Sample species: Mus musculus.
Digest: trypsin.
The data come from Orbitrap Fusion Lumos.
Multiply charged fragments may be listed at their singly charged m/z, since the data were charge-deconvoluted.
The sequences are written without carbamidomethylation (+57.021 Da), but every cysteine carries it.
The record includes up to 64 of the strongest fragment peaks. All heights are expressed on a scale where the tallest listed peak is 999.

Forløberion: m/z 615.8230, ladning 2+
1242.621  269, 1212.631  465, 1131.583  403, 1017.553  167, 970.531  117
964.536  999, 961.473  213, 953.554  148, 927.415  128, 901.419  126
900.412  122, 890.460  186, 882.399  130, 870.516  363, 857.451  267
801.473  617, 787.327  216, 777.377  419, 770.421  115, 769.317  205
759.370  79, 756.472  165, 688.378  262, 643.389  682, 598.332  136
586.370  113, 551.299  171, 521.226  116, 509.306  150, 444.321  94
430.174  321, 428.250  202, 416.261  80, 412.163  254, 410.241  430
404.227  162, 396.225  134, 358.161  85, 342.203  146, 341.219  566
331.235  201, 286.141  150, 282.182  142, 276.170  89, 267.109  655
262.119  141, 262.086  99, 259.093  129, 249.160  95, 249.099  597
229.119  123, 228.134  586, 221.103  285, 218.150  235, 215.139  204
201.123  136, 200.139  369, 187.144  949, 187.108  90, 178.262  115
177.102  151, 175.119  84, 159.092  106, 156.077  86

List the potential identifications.
EHYLEDILAK (0.99)

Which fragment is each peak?
  200.14 y2-18
  201.12 y2-17
  218.15 y2
  249.10 b2-18
  267.11 b2
  331.24 y3
  342.20 int(DIL)
  358.16 int(LED)
  412.16 b3-18
  430.17 b3
  444.32 y4
  521.23 int(YLED)
  551.30 y9^2+
  769.32 b6-18
  787.33 b6
  801.47 y7
  882.40 b7-18
  900.41 b7
  901.42 b7 M+1
  964.54 y8

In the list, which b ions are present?
b2, b3, b6 and b7.